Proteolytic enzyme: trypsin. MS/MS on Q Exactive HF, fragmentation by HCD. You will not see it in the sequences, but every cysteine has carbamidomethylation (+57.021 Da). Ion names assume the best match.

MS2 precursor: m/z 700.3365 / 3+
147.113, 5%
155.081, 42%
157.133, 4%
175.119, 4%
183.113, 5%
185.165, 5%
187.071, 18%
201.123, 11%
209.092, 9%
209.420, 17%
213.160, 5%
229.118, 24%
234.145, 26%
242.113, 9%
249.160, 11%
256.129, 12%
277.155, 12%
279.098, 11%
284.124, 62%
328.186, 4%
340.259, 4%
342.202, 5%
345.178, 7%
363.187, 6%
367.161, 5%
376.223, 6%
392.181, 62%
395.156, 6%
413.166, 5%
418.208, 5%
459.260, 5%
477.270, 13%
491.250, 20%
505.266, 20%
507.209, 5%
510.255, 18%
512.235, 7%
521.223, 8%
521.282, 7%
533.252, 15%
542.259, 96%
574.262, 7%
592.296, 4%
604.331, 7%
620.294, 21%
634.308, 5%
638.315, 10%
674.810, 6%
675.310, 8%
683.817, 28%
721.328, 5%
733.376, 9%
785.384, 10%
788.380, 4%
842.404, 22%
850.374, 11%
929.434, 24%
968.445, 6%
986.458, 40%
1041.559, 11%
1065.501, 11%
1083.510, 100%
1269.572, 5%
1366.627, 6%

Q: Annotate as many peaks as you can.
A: 1083.51 is y10, 542.26 is y10 2+, 284.12 is internal EPG, 392.18 is b3, 155.08 is internal PG, 986.46 is y9, 683.82 is y13 2+, 234.15 is y2, 929.43 is y8, 229.12 is b2, 842.40 is y7, 491.25 is internal DYIV, 505.27 is b4, 510.26 is y4, 187.07 is internal GE, 533.25 is y10-H2O 2+, 477.27 is a4, 277.16 is internal YI, 249.16 is internal YI-CO, 279.10 is internal DY, 201.12 is a2, 1065.50 is y10-H2O, 785.38 is y6, 638.32 is y5, 733.38 is b6, 242.11 is internal PGS, 675.31 is y13-NH3 2+, 604.33 is b5, 574.26 is internal PGSGFQ, 345.18 is y3-H2O, 363.19 is y3, 674.81 is y13-H2O 2+, 968.45 is y9-H2O, 1366.63 is y13, 376.22 is internal YIV, 213.16 is internal IV, 413.17 is internal EPGE, 1269.57 is y12, 147.11 is y1, 342.20 is internal IVE, 185.17 is internal IV-CO

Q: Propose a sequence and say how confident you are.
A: IDYIVEPGEPGSGFQFESK
Chance of being right: 99%

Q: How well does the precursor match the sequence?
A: The m/z calculates to 700.3371, so the error is -0.9 ppm.

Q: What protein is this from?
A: Elongation factor G 1 (fusA, P28371), residues 507 to 525.

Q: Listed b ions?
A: b2, b3, b4, b5 and b6.

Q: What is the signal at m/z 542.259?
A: The ion y10 2+ accounts for m/z 542.259: the last 10 residues (PGSGFQFESK), charge 2+.